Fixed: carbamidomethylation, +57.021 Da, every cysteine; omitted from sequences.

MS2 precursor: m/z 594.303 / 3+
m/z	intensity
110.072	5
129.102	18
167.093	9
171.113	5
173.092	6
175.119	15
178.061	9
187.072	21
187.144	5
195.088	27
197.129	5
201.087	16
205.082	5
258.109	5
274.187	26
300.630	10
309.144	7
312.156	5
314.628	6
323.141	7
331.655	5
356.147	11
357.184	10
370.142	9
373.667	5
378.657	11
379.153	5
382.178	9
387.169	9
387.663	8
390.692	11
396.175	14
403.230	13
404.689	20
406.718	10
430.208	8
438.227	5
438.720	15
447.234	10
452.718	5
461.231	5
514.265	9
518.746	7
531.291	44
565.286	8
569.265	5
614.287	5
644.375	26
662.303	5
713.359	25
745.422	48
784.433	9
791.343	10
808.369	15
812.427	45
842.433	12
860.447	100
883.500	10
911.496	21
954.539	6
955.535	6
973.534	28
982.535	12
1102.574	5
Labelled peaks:
- imm H, 110.072
- a(2), 167.093
- y(1), 175.119
- b(2), 195.088
- internal-QE, 258.109
- y(2), 274.187
- b(6)-NH3^2, 331.655
- b(7)-NH3^2, 396.175
- y(3), 403.230
- b(7)^2, 404.689
- b(8)-NH3^2, 452.718
- b(8)^2, 461.231
- y(4)-NH3, 514.265
- b(9)^2, 518.746
- y(4), 531.291
- b(5), 565.286
- b(10)^2, 569.265
- y(5), 644.375
- b(6)-NH3, 662.303
- y(6), 745.422
- b(7)-NH3, 791.343
- b(7), 808.369
- y(7)-H2O, 842.433
- y(7), 860.447
- y(8), 973.534
- y(9), 1102.574
ID: GHKNQNEIDTLQEVR
Conf.: 99%
Alternative assignments: nothing close
PTMs: none
Share of listed intensity explained: 54%
Backbone bonds with an ion: 11 of 14
Order not fixed by the main ion series: G1-H2, K3-Q5

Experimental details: Sample conditions: run type: standard. Fragmented by HCD. Source: synthetic peptides.